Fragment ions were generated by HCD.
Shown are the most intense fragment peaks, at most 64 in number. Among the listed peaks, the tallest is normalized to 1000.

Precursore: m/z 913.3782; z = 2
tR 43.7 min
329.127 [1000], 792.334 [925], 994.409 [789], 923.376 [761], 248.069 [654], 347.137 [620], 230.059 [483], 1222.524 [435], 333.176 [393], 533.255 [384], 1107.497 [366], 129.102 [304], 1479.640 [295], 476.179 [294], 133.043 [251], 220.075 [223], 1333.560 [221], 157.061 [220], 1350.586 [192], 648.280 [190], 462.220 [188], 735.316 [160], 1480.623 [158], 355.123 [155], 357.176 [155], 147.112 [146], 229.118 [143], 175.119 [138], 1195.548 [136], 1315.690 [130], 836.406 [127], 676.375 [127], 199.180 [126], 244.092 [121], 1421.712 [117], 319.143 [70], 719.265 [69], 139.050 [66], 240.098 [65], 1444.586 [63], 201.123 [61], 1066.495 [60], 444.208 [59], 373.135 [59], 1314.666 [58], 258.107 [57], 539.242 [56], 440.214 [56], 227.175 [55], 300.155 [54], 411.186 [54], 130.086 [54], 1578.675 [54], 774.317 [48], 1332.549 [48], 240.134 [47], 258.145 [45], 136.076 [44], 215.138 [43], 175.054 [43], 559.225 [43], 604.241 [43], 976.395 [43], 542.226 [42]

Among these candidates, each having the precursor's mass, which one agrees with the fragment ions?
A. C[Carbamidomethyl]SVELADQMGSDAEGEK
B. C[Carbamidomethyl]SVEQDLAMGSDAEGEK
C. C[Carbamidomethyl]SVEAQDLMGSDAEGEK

Candidate B.

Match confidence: 0.99
Fragment assignments: {"y1": 147.112, "y3": 333.176, "y4": 462.220, "y5": 533.255, "y6": 648.280, "y7": 735.316, "y8": 792.334, "y9": 923.376, "y10": 994.409, "y11": 1107.497, "y12": 1222.524, "y13": 1350.586, "b2": 248.069, "b3": 347.137, "b4": 476.179, "b5": 604.241, "b6": 719.265, "y1-H2O": 129.102, "y1-NH3": 130.086, "y2-H2O": 258.145, "y4-H2O": 444.208, "y8-H2O": 774.317, "y10-H2O": 976.395, "y13-NH3": 1333.560, "b2-H2O": 230.059, "b3-H2O": 329.127, "a1": 133.043, "a2": 220.075, "a3": 319.143, "internal-VE-CO": 201.123, "internal-VE": 229.118, "internal-EQ-H2O": 240.098, "internal-QD": 244.092, "internal-EQ": 258.107, "internal-DLA": 300.155, "internal-EQD-H2O": 355.123, "internal-VEQ": 357.176, "internal-EQD": 373.135}